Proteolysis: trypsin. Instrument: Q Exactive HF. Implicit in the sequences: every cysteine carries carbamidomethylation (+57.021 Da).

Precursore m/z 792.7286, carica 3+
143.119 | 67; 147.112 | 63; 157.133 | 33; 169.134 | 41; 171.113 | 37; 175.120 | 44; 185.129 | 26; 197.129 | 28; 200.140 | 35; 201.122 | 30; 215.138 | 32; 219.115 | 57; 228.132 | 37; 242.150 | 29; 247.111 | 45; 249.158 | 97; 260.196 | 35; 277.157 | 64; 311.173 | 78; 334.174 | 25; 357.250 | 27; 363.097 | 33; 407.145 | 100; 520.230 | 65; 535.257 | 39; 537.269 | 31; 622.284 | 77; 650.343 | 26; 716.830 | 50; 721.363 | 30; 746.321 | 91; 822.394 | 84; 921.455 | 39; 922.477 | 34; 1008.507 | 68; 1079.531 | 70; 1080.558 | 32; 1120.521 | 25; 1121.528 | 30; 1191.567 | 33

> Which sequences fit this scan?
#1 M[Oxidation]VCLPEPVNLQASVTVSCDLK [almost certain]

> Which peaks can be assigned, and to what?
y1 = 147.112, PV-CO internal = 169.134, PV internal = 197.129, NL-CO internal = 200.140, VT internal = 201.122, a2 = 219.115, NL internal = 228.132, LQ internal = 242.150, b2 = 247.111, y2 = 260.196, PVN internal = 311.173, SCD internal = 363.097, b3 = 407.145, b4 = 520.230, y4 = 535.257, PEPVN internal = 537.269, y5 = 622.284, y6 = 721.363, b6 = 746.321, y7 = 822.394, y8 = 921.455, y9 = 1008.507, y10 = 1079.531

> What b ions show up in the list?
b2, b3, b4 and b6.

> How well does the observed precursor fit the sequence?
Theoretical m/z 792.7251; mass error +4.4 ppm.

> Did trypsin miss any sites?
Missed sites: 0.